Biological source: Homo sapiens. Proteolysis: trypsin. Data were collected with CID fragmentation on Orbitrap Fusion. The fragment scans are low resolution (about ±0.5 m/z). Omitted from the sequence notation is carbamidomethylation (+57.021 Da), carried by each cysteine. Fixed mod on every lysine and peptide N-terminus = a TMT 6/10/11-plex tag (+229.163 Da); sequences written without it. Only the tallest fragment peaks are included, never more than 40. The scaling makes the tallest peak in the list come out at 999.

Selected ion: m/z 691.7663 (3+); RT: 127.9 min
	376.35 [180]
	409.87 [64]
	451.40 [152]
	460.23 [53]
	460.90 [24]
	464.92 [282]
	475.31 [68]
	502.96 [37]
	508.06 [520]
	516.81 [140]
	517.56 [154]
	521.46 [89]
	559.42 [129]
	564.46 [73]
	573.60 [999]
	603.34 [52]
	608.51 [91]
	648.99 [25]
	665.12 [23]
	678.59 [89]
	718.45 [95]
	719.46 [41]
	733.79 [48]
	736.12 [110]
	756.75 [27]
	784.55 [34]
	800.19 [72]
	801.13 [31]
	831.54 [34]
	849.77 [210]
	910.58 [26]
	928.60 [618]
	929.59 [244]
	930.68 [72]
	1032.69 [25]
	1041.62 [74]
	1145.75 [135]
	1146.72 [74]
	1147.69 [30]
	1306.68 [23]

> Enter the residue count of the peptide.
14 residues in total.

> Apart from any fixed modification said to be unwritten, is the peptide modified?
None to report.

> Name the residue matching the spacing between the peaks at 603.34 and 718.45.
The distance between the peaks is 115.11, which fits the residue mass of aspartate (D), 115.03.

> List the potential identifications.
- LQHPLTILPIDQVK, probability 0.99

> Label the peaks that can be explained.
m/z 376.35: y1
m/z 409.87: b5 2+
m/z 451.40: b6-H2O 2+
m/z 460.23: b6 2+
m/z 464.92: y6 2+
m/z 475.31: y2
m/z 508.06: b7-H2O 2+
m/z 516.81: b7 2+
m/z 521.46: y7 2+
m/z 564.46: b8-H2O 2+
m/z 573.60: b8 2+
m/z 603.34: y3
m/z 608.51: b3
m/z 678.59: b10 2+
m/z 718.45: y4
m/z 719.46: y4 M+1
m/z 736.12: b11 2+
m/z 800.19: b12 2+
m/z 831.54: y5
m/z 849.77: b13 2+
m/z 910.58: y6-H2O
m/z 928.60: y6
m/z 929.59: y6 M+1
m/z 1032.69: b7
m/z 1041.62: y7
m/z 1145.75: b8
m/z 1146.72: b8 M+1

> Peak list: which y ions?
y1, y2, y3, y4, y5, y6 and y7.